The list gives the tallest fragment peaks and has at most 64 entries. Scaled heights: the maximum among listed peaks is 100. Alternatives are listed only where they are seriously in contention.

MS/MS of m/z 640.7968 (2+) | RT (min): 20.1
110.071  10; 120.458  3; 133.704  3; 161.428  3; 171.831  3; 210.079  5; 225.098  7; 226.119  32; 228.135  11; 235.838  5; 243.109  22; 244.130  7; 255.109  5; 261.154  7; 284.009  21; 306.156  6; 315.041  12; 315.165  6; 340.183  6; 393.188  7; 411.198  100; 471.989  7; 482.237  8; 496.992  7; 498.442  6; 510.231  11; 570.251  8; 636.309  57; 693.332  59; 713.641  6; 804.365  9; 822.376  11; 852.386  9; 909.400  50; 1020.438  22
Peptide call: GSVQSEGPGAPAHS
Probability: 0.99
PTMs: none
Protein: Phosphatidylinositol polyphosphate 5-phosphatase type IV (INPP5E, Q9NRR6)
Position in protein: 114-127
Peak identities:
110.071  10 [H immonium]; 120.458  3 [n/a]; 133.704  3 [n/a]; 161.428  3 [n/a]; 171.831  3 [n/a]; 210.079  5 [n/a]; 225.098  7 [y2-H2O]; 226.119  32 [b3-H2O]; 228.135  11 [int VQ]; 235.838  5 [n/a]; 243.109  22 [y2]; 244.130  7 [b3]; 255.109  5 [n/a]; 261.154  7 [n/a]; 284.009  21 [n/a]; 306.156  6 [int PAH]; 315.041  12 [n/a]; 315.165  6 [int SVQ]; 340.183  6 [n/a]; 393.188  7 [y4-H2O]; 411.198  100 [y4]; 471.989  7 [n/a]; 482.237  8 [y5]; 496.992  7 [n/a]; 498.442  6 [n/a]; 510.231  11 [y11-H2O++]; 570.251  8 [b6-H2O]; 636.309  57 [y7]; 693.332  59 [y8]; 713.641  6 [n/a]; 804.365  9 [y9-H2O]; 822.376  11 [y9]; 852.386  9 [b10-H2O]; 909.400  50 [y10]; 1020.438  22 [y11-NH3]

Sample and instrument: The analysed material came from Homo sapiens. Fragmentation: HCD.